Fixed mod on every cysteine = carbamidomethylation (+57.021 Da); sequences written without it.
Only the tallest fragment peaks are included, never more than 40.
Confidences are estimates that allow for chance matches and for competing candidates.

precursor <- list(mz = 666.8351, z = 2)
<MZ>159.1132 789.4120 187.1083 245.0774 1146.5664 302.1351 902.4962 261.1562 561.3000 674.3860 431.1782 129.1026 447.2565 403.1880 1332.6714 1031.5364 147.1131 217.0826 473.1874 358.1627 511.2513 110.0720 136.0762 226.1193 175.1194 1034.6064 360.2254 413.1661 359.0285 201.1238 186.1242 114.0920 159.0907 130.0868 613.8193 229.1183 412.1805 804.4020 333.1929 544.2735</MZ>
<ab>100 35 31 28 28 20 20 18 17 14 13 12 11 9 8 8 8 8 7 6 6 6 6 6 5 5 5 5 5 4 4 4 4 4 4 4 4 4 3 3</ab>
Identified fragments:
- y1-18, 129.1026
- y1-17, 130.0868
- y1, 147.1131
- a2, 159.1132
- b2, 187.1083
- int ID-28, 201.1238
- int DE-28, 217.0826
- int ID, 229.1183
- int DE, 245.0774
- y2, 261.1562
- b3, 302.1351
- int DEI, 358.1627
- y3, 360.2254
- b4-18, 413.1661
- b4, 431.1782
- y4, 447.2565
- int DEID, 473.1874
- y5-17, 544.2735
- y5, 561.3000
- y6, 674.3860
- y7, 789.4120
- y8, 902.4962
- y9, 1031.5364
- y10, 1146.5664
- prec, 1332.6714
Peptide call: SVDEIDINSVNK
Confidence in the match: firm, 99%
Modified residues: none
Mass error: -0.9 ppm
Bond coverage: 10 of 11
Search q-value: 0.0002
Source protein: Isotrichodermin C-15 hydroxylase (SMACR_01399, A0A8S8ZSR9)
Residues: 346-357
Protein's organism: Sordaria macrospora
Stretches of unproven order: S1-V2

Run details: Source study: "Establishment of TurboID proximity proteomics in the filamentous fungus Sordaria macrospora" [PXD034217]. The sample was sourced from Sordaria macrospora. Recorded for this sample: material: mycelium; medium: Sordaria Westergaard's medium with 50 nM biotin and 40 mg/L arginine; time: 4 days growth; treatment: biotin boost 10 µM, 30 min; extract: biotin affinity purification (Strep-Tactin). The peptides come from proteins digested with trypsin. Acquired on Q Exactive HF. Charge deconvolution was applied to those fragments whose charge was readable.